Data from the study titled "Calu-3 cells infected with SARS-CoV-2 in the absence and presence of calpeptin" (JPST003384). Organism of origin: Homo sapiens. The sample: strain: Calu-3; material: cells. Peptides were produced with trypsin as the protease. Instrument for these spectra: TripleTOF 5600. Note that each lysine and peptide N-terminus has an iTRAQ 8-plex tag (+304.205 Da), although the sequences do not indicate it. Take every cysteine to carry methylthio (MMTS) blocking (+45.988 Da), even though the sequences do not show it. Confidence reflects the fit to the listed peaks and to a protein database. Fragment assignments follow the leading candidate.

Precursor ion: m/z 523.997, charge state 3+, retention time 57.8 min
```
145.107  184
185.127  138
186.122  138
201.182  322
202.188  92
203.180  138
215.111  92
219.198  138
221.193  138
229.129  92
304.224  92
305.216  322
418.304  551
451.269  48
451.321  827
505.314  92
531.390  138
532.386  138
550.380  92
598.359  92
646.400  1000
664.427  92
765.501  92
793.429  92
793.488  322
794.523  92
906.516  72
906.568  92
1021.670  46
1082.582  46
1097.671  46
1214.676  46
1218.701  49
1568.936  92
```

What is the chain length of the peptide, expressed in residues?
Residue count: 8.

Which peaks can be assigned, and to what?
451.321: y1 +K, 550.380: y2 +V, 664.427: y3 +N, 418.304: b1 +L, 531.390: b2 +L, 646.400: b3 +D, 793.488: b4 +F, 906.568: b5 +L, 305.216: tag ion

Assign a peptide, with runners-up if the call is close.
LLDFLNVK (0.99)

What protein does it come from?
Divergent protein kinase domain 2A (DIPK2A, Q8NDZ4), residues 82 to 89.

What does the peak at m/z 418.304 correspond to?
The ion observed at m/z 418.304 is b1. It represents the first residue (L), charge 1+.

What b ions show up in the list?
b1, b2, b3, b4 and b5.